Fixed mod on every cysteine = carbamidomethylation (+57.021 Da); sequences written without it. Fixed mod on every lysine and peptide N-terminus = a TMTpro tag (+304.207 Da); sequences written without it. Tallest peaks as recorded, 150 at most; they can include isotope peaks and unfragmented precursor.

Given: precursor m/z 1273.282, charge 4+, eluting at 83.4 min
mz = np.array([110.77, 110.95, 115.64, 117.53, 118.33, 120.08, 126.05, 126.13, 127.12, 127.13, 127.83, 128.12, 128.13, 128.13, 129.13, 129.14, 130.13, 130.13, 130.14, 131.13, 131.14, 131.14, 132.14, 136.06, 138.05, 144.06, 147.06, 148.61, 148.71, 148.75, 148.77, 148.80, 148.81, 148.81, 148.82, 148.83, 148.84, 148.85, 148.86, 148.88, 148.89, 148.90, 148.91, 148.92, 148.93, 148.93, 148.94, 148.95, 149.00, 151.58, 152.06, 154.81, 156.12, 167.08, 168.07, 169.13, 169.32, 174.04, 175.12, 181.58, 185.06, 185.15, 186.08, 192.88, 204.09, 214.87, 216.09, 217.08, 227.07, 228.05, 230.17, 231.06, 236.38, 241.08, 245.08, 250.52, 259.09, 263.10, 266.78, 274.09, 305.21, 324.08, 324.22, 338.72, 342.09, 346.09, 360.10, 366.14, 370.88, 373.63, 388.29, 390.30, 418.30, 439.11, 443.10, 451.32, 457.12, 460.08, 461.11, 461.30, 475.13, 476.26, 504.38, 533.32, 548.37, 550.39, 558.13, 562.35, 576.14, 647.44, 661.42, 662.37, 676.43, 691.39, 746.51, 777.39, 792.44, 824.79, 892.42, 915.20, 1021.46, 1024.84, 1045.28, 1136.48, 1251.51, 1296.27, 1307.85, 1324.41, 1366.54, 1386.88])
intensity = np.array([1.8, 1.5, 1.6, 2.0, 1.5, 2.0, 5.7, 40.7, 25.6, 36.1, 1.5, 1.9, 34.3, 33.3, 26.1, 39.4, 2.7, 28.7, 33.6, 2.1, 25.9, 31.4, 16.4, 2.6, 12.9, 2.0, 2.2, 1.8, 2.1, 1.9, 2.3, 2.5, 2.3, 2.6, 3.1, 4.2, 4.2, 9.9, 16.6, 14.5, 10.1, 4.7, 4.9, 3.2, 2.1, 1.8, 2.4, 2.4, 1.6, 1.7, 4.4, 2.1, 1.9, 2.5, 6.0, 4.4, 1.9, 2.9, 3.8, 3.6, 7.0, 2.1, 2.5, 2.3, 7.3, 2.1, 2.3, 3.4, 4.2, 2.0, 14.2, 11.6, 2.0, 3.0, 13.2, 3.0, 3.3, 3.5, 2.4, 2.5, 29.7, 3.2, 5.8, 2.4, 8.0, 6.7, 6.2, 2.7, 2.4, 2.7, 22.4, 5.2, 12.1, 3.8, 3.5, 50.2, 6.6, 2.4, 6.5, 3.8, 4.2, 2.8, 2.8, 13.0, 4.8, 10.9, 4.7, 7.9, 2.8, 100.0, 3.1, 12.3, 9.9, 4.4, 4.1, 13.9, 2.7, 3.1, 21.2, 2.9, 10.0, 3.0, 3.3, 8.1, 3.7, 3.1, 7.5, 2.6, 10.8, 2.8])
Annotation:
ion	m/z
F immonium	120.08
tag reporter	126.13
tag reporter	127.12
tag reporter	127.13
tag reporter	128.12
tag reporter	128.13
tag reporter	128.13
tag reporter	129.13
tag reporter	129.14
tag reporter	130.13
tag reporter	130.13
tag reporter	130.14
tag reporter	131.13
tag reporter	131.14
tag reporter	131.14
tag reporter	132.14
int. DE-CO	217.08
int. DE-H2O	227.07
int. DD	231.06
int. EE-H2O	241.08
int. DE	245.08
int. EE	259.09
int. DF	263.10
whole tag	305.21
y3++	324.22
int. DED-H2O	342.09
int. DDD	346.09
int. DED	360.10
a1+	390.30
b1+	418.30
y1+	451.32
int. DDDD	461.11
int. DEDD	475.13
b2+	533.32
y2+	550.39
int. EK	562.35
y3+	647.44
int. EKV	661.42
b3+	662.37
int. EEK	691.39
y4+	746.51
b4+	777.39
int. TEEK	792.44
b5+	892.42
b6+	1021.46
b7+	1136.48
b8+	1251.51
y6+	1307.85
b9+	1366.54
Interpretation: LDEDDEDDDEDDEDDEDDDDDDFDEEETEEKVPVK (confidence 90%)
Chemical formula: C188[13C]21H308N40[15N]6O100
Calculated mass: 5089.0956 Da
Matched intensity: 71%
Protein match: Nucleophosmin (Npm1, Q61937)
Position in protein: 158-192
Neutral mass: 5089.099 Da
Residues whose order the peaks leave open: E10-E29, E30-K31

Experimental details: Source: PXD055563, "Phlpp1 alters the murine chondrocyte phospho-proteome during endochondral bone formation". The sample was obtained from Mus musculus. Sample conditions: material: chondrocytes; extract: phosphopeptide enriched (Fe-NTA); fraction: 08. Digested with trypsin. MS instrument: Orbitrap Fusion Lumos.